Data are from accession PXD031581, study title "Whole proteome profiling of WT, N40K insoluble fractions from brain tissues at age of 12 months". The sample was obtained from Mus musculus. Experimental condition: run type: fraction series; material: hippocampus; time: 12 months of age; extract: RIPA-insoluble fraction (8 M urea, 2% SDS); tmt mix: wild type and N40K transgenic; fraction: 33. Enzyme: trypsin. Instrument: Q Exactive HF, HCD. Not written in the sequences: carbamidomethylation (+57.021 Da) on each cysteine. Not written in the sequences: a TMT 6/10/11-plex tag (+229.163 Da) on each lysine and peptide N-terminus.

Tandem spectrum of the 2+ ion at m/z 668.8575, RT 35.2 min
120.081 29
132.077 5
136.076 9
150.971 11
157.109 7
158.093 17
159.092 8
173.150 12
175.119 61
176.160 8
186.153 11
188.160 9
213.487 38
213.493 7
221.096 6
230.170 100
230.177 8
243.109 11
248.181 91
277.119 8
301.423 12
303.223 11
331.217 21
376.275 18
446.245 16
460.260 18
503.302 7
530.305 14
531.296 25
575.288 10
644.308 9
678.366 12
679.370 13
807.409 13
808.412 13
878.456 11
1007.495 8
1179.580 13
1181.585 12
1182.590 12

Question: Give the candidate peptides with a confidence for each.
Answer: TEAFENQIR (prob. 99%)

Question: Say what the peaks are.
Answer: y1 +R (175.119), y4 +NQI (530.305), b1 +T (331.217), b2 +E (460.260), b3 +A (531.296), b4 +F (678.366), b5 +E (807.409), y1-H2O (157.109), y1-NH3 (158.093), a1 (303.223), a3 (503.302), imm(F) (120.081), cleaved tag (230.170), b5 isotope (808.412)

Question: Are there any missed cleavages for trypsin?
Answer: No missed sites.

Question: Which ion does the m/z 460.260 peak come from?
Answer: The peak at m/z 460.260 is assigned to b2, which represents the first 2 residues (TE), charge 1+.

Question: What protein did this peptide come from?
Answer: Centrosomal protein of 164 kDa (Cep164, Q5DU05), residues 668 to 676.